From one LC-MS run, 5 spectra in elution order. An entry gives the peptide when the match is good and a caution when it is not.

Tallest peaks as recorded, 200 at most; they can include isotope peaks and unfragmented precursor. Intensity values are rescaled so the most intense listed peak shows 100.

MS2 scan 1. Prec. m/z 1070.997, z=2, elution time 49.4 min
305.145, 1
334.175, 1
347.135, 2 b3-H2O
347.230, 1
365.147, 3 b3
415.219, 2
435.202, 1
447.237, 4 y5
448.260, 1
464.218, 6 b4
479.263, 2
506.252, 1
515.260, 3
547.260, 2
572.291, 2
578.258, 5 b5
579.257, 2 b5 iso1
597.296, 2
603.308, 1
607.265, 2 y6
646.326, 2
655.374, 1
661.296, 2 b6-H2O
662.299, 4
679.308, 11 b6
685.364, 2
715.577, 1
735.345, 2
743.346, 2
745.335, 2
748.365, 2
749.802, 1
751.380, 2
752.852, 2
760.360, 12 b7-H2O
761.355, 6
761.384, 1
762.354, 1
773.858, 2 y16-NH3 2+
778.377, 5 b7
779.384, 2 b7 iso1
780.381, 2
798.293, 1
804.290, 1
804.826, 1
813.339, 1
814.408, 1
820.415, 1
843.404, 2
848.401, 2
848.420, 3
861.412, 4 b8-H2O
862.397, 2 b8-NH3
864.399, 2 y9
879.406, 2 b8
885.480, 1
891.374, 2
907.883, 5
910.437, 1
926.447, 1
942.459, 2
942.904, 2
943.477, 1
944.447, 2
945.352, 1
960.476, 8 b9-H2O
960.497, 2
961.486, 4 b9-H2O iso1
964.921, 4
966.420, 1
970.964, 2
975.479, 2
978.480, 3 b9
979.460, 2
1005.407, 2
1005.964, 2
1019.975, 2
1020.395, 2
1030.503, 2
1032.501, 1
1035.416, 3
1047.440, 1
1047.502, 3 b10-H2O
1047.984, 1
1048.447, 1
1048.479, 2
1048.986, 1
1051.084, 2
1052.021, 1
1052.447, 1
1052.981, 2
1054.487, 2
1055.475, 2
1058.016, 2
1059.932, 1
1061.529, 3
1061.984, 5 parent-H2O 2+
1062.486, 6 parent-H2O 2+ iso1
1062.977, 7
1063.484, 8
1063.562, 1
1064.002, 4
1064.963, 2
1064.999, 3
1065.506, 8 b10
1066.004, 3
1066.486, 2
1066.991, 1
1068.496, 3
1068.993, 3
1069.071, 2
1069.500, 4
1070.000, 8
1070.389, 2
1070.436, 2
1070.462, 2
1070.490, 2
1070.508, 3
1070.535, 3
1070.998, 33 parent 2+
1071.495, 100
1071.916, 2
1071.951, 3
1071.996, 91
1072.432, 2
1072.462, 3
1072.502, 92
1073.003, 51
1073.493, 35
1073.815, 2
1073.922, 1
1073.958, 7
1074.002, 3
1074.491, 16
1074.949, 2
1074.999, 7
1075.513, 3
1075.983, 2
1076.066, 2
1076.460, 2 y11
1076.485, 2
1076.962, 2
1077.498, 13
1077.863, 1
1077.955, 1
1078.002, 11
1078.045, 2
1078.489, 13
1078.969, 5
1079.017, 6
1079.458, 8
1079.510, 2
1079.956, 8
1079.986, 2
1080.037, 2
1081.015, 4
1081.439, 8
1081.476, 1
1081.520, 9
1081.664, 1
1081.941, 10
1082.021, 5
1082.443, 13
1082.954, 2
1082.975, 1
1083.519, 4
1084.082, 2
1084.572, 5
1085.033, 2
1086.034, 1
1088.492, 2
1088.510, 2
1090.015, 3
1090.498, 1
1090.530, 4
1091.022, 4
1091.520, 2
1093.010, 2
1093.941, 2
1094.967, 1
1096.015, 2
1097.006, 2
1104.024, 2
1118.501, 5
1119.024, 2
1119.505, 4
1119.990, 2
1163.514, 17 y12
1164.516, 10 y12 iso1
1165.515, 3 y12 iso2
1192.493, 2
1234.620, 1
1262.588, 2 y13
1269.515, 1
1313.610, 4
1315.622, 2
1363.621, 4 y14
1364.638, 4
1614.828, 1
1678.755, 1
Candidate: NSYVNTVTVSPDGSLC(cam)ASGGR, 99%
Calculated monoisotopic mass: 2139.9855 Da
Intensity explained: 17%
From protein: Small ribosomal subunit protein RACK1 (BJG266_LOCUS23720, A0A816CL93)
Position in protein: 199-219
Residues the ladder does not order: N1-Y3, P11-D12, G13-L15, A17-R21

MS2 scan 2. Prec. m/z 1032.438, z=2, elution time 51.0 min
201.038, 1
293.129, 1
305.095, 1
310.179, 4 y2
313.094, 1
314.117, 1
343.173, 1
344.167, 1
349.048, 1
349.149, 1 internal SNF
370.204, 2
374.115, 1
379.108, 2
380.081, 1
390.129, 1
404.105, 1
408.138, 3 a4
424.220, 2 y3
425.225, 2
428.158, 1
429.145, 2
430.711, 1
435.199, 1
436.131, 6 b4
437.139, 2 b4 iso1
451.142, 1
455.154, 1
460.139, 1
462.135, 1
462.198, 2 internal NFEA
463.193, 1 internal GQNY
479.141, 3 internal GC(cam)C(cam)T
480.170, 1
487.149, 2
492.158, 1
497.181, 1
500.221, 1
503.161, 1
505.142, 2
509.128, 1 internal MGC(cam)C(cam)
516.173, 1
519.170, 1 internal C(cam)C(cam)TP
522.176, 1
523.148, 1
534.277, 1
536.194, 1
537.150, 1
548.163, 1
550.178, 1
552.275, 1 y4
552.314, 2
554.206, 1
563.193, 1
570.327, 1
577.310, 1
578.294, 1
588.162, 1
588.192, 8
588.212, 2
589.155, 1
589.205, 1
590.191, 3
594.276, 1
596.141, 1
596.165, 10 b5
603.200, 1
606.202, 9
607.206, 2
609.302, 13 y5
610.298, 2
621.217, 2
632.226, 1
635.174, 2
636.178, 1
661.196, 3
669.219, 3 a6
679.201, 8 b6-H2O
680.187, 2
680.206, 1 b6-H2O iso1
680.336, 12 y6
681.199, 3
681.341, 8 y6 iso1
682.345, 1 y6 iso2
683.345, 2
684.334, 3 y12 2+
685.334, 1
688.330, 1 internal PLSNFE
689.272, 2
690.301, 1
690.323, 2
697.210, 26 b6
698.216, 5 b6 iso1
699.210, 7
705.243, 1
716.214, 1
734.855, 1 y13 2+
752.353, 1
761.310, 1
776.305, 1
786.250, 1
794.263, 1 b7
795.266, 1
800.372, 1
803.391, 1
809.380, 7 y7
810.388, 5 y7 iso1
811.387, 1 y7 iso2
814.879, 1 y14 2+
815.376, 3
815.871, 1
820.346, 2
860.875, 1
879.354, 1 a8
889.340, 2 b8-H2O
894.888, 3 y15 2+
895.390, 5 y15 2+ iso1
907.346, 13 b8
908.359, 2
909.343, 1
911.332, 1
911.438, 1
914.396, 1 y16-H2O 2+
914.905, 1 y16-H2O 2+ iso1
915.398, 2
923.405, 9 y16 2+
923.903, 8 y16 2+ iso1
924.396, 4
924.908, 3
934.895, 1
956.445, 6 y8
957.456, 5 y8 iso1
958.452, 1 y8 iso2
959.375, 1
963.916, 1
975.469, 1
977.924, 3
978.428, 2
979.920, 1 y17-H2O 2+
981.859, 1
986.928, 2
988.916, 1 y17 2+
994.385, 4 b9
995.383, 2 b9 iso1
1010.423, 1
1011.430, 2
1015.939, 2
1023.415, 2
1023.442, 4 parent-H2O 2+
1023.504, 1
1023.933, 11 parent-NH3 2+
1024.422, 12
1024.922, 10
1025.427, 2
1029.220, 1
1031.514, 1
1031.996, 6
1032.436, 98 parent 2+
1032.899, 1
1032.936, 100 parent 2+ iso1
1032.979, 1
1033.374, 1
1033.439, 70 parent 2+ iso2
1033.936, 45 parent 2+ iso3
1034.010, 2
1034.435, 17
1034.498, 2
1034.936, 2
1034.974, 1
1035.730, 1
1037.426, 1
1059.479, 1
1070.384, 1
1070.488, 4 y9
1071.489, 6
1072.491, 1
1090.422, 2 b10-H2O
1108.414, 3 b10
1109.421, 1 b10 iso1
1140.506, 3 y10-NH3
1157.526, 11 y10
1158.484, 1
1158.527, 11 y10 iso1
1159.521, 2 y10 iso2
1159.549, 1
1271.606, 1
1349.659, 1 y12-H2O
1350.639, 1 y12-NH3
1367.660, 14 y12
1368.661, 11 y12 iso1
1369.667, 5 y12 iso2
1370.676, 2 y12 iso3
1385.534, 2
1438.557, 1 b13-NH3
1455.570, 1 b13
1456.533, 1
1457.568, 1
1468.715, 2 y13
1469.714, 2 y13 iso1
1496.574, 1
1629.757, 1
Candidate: SMGC(cam)C(cam)TPLSNFEAGQNYK, 99%
Calculated monoisotopic mass: 2062.8547 Da
Intensity explained: 71%
Residues the ladder does not order: Y17-K18

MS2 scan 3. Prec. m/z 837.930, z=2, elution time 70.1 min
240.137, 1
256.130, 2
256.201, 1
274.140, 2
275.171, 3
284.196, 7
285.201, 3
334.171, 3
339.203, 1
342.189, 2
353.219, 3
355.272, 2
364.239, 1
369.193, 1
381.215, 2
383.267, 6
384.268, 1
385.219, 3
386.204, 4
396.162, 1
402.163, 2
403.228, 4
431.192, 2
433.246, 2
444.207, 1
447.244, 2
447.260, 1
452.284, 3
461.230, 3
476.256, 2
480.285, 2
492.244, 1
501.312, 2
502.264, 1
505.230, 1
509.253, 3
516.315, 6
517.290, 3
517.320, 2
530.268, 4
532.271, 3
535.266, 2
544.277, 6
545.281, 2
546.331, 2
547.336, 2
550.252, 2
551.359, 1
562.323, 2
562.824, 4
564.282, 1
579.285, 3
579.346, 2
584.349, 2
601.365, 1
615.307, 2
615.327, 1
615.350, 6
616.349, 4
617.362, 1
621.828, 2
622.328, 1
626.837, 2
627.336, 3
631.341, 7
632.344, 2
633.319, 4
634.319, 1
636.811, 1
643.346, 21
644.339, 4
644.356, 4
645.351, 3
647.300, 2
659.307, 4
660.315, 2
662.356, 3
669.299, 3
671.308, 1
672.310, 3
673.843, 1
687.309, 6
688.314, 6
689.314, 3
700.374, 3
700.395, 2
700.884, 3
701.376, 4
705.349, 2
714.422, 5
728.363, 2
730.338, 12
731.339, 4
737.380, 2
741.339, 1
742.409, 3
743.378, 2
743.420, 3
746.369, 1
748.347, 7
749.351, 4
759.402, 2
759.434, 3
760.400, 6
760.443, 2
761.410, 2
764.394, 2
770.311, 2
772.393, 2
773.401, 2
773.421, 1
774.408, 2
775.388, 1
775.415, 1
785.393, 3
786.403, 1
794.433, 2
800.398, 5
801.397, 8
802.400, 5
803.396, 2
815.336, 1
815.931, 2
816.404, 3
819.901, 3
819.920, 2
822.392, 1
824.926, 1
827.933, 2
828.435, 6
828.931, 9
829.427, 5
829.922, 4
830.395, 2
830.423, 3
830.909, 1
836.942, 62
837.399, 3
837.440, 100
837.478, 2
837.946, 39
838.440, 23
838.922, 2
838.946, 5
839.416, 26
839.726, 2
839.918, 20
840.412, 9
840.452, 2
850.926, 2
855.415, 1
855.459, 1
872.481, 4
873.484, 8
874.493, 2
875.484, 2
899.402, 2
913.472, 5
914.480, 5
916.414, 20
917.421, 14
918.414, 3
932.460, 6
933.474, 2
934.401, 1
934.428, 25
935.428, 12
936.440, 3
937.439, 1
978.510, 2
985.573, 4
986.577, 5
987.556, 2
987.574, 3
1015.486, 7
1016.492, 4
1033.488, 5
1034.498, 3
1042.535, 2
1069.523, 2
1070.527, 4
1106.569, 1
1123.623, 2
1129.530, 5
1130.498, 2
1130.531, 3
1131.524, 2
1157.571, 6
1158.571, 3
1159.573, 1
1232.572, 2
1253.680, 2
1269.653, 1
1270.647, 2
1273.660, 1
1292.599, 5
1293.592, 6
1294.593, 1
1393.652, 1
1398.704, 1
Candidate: no peptide assigned

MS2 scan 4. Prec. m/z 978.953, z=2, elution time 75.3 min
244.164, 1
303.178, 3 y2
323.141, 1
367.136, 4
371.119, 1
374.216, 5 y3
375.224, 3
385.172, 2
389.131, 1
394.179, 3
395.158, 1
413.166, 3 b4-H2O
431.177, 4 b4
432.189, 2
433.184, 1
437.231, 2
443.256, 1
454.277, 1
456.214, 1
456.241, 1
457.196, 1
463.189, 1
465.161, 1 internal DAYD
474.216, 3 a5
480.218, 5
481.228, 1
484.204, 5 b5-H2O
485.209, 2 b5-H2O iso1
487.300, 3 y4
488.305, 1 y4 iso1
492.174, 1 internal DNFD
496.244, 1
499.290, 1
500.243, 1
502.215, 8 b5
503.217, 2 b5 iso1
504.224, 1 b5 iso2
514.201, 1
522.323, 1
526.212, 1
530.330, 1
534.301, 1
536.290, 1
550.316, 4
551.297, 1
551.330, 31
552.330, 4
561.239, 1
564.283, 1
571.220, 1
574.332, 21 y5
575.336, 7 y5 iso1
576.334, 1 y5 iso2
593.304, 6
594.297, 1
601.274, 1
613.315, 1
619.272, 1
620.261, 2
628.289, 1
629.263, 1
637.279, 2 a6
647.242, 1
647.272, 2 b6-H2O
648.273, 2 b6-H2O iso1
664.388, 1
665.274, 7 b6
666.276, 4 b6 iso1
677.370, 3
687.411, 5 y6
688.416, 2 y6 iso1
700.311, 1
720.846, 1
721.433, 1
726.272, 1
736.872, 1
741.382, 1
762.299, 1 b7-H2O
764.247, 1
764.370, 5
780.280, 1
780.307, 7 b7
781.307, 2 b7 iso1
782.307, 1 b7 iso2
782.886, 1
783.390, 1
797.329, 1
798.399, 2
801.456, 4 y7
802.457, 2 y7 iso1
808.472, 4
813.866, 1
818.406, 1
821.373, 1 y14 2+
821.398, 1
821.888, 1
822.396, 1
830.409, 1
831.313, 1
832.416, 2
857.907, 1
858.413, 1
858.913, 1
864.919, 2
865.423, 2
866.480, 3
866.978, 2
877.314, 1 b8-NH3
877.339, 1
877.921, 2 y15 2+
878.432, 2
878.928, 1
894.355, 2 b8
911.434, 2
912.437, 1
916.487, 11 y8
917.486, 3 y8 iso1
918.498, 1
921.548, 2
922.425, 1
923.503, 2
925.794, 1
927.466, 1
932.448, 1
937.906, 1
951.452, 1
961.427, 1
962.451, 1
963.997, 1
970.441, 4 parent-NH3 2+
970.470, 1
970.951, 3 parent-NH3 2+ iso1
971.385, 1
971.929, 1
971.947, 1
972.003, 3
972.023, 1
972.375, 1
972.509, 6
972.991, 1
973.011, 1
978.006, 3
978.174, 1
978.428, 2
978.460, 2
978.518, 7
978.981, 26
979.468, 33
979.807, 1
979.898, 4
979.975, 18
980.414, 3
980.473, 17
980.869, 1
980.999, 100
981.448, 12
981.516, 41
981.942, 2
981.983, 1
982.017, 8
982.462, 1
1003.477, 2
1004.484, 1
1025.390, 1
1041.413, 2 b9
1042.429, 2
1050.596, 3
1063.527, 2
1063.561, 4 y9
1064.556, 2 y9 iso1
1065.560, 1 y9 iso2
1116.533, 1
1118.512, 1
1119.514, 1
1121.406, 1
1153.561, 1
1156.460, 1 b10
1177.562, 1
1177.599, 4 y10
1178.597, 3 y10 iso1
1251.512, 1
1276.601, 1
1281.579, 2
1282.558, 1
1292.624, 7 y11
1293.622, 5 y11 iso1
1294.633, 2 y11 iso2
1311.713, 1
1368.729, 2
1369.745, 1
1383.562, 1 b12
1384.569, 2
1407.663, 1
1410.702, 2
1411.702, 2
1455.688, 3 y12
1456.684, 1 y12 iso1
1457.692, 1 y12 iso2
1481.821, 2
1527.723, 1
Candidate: S(fo)SIDAYDNFDNISLAQR, 40%; or SS(fo)IDAYDNFDNISLAQR, 40%; or (fo)-SSIDAYDNFDNISLAQR, 5%

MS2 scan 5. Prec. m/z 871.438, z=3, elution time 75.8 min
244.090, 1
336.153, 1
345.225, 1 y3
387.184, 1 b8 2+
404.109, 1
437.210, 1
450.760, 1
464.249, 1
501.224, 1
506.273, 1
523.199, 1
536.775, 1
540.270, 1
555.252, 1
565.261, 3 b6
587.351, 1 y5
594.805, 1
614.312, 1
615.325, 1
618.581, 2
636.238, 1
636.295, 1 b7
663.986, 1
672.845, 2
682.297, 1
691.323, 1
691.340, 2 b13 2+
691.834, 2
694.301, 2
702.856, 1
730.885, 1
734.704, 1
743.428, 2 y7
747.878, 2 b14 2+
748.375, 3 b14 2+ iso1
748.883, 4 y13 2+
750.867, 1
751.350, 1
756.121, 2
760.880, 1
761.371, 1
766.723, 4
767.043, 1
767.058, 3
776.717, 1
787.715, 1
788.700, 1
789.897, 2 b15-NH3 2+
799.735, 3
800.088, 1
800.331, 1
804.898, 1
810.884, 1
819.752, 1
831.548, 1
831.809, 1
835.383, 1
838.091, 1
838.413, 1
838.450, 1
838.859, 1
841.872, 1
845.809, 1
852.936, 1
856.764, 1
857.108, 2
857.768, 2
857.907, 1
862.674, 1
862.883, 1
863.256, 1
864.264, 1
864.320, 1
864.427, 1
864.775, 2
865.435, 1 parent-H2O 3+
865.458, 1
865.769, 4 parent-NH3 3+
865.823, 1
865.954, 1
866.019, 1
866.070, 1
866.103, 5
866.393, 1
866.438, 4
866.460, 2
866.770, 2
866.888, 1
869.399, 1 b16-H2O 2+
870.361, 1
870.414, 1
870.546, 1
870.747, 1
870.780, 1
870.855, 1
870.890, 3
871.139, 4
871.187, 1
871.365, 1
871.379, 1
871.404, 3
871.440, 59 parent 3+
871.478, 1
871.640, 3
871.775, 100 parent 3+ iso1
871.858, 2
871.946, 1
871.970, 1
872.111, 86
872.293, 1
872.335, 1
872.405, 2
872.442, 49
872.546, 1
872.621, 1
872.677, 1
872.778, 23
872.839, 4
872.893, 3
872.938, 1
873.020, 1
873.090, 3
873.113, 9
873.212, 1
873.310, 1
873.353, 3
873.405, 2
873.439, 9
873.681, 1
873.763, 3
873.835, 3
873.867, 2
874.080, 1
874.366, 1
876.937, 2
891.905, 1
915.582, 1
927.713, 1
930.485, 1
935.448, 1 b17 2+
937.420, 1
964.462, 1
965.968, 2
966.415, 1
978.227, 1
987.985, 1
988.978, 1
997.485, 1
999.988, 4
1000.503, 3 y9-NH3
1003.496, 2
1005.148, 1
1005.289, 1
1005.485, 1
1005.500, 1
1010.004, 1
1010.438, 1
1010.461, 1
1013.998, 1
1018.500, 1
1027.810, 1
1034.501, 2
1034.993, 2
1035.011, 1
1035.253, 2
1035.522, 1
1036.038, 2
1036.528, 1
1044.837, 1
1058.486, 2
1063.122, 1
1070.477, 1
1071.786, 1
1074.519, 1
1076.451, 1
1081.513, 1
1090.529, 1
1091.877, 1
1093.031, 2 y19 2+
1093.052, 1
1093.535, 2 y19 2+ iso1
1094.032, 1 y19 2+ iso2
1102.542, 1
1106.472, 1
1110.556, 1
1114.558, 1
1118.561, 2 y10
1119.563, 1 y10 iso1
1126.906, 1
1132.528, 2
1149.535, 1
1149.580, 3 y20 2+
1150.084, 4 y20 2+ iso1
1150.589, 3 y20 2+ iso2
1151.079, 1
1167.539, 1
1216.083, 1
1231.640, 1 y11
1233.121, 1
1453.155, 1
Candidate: TGGVLDAHLVMHQLTC(cam)NGVLEGIR with a sodium ion in place of a proton (+21.982 Da); the site is not settled, 40%; or other, 60%

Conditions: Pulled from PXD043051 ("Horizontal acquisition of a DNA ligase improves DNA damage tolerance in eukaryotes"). Taxon: Adineta vaga. Sample details: material: whole animal soluble protein extract. Protease: trypsin. The instrument in this experiment was timsTOF Pro.